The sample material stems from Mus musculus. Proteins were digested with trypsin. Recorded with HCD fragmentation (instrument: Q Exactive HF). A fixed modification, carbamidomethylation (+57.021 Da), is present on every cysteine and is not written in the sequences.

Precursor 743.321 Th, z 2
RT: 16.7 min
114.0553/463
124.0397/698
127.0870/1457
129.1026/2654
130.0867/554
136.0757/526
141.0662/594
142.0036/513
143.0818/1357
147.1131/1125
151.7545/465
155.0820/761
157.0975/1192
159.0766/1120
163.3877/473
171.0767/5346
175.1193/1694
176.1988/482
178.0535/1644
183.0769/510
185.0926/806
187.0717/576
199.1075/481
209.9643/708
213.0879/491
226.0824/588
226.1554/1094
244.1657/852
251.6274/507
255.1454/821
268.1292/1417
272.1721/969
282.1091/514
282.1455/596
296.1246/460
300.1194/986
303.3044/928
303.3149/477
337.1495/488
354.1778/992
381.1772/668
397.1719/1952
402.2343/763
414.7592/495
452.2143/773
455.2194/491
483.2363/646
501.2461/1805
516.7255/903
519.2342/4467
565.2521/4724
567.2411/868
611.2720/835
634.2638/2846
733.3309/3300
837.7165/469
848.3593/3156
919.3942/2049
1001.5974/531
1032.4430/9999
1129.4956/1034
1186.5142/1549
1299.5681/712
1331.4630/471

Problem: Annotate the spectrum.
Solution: 175.12 y1 +R; 272.17 y2 +P; 519.23 y4 +SC; 634.26 y5 +D; 733.33 y6 +V; 848.36 y7 +D; 919.39 y8 +A; 1032.44 y9 +P(ox); 516.73 y9(2+); 1129.50 y10 +P; 565.25 y10(2+); 1186.51 y11 +G; 1299.57 y12 +P(ox); 187.07 b2 +GE; 300.12 b3 +P(ox); 567.24 b6 +GPP(ox); 255.15 y2-NH3; 282.11 b3-H2O; 159.08 a2; 127.09 internal GP-CO; 143.08 internal P(ox)G-CO; 155.08 internal GP; 157.10 internal P(ox)A-CO; 171.08 internal P(ox)G; 185.09 internal P(ox)A; 268.13 internal P(ox)GP; 282.15 internal PP(ox)A; 381.18 internal P(ox)GPP(ox); 397.17 internal EP(ox)GP; 452.21 internal P(ox)GPP(ox)A; 611.27 internal PP(ox)ADVD

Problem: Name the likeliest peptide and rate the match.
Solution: GEP(ox)GPP(ox)ADVDSCPR [90%]

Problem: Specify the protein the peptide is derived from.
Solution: Collagen alpha-4(IV) chain (Col4a4, Q9QZR9), residues 1356 to 1369.

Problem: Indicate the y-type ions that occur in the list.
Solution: y1, y2, y4, y5, y6, y7, y8, y9, y10, y11 and y12.